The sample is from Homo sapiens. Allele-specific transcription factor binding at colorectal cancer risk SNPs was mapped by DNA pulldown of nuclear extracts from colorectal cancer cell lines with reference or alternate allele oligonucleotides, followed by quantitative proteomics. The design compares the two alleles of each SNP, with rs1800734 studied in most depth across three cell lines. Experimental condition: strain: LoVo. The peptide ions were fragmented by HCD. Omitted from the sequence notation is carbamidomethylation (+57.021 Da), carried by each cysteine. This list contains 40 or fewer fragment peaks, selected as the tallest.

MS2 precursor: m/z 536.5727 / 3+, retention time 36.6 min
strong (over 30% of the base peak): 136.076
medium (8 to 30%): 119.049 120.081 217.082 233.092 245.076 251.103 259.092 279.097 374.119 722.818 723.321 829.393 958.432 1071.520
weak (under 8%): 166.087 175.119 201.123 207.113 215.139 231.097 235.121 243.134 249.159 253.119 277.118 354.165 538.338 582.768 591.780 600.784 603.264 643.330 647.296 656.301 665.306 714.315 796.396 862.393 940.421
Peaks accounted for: {"y(1) +F": 166.087, "y(2) +S": 253.119, "y(5) +RPH": 643.330, "y(7) +GE": 829.393, "y(8) +E": 958.432, "y(9) +L": 1071.520, "y(10)²⁺ +E": 600.784, "y(11)²⁺ +E": 665.306, "y(12)²⁺ +D": 722.818, "b(2) +YD": 279.097, "y(8)-H2O": 940.421, "y(10)-H2O²⁺": 591.780, "y(11)-H2O²⁺": 656.301, "a(2)": 251.103, "int EL-CO": 215.139, "int DE-CO": 217.082, "int EE-CO": 231.097, "int EL": 243.134, "int DE": 245.076, "int EE": 259.092, "int DEE": 374.119, "imm F": 120.081, "imm Y": 136.076, "y(12)²⁺ iso1": 723.321}
Proposed sequence: YDEELEGERPHSF, 99%
Molecular formula: C70H98N18O26
Theoretical neutral mass: 1606.6900 Da
Intensity explained: 77%
Protein match: U4/U6.U5 tri-snRNP-associated protein 1 (SART1, O43290)
Species: Homo sapiens
Measured neutral mass: 1606.696 Da
Order not shown by the fragments: G7-E8, R9-H11